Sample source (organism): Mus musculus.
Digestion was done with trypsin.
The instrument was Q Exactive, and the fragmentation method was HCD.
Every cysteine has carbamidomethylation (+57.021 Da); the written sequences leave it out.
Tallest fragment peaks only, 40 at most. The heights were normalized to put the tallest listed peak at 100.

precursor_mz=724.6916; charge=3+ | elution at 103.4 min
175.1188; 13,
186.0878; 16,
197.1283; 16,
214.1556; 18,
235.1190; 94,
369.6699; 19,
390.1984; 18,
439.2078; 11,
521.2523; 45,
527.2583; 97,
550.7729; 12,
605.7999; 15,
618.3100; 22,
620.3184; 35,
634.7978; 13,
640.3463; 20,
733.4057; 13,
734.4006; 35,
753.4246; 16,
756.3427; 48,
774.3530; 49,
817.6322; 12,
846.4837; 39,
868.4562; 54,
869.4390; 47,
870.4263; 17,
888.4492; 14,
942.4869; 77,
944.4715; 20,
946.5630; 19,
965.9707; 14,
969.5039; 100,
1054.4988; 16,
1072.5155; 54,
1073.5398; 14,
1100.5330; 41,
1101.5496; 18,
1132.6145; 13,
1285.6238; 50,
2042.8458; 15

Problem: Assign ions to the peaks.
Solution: y3 at 390.20; y4 at 527.26; y5 at 640.35; y6 at 753.42; y7 at 868.46; y8 at 969.50; y9 at 1100.53; y9^2 at 550.77; y11 at 1285.62; b2 at 235.12; b4 at 439.21; b7 at 774.35; b9 at 944.47; b10 at 1072.52; y10-H2O^2 at 605.80; y11-NH3^2 at 634.80; b7-H2O at 756.34; b8-H2O at 869.44; b10-H2O at 1054.50; GQ internal at 186.09

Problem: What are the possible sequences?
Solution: HPGFFTSIGQMTDLIHNEK, probability 99%

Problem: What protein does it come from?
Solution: Prolyl 4-hydroxylase subunit alpha-1 (P4ha1, Q60715), residues 18 to 36.

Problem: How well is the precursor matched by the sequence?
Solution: The mass error is +2.8 ppm, as the calculated m/z is 724.6896.

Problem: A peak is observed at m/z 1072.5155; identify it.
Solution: m/z 1072.5155 is labelled b10, which refers to the first 10 residues (HPGFFTSIGQ), charge 1+.